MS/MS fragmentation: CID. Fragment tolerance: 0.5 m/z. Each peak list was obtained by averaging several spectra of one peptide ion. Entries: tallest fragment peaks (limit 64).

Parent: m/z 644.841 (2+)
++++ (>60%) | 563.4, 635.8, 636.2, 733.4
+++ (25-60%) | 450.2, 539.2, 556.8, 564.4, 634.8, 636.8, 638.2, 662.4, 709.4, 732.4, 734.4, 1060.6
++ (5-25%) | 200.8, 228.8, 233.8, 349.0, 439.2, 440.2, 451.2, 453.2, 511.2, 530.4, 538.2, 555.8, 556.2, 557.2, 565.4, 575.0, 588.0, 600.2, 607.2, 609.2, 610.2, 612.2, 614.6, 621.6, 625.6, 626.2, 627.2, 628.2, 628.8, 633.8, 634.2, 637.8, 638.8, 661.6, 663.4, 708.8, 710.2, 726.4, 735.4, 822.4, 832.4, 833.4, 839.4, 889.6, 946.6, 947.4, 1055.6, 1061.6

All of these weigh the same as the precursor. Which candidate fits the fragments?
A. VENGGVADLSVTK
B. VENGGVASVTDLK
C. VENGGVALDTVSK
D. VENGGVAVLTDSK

D; VENGGVAVLTDSK.

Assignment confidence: near certain
Annotated peaks:
m/z 439.2: b5-H2O
m/z 440.2: b5-NH3
m/z 450.2: y4
m/z 451.2: y4 M+1
m/z 538.2: b6-H2O
m/z 563.4: y5
m/z 564.4: y5 M+1
m/z 636.2: precursor-H2O 2+
m/z 662.4: y6
m/z 663.4: y6 M+1
m/z 709.4: b8-NH3
m/z 726.4: b8
m/z 733.4: y7
m/z 734.4: y7 M+1
m/z 832.4: y8
m/z 839.4: b9
m/z 889.6: y9
m/z 946.6: y10
m/z 947.4: y10 M+1
m/z 1055.6: b11
m/z 1060.6: y11
m/z 1061.6: y11 M+1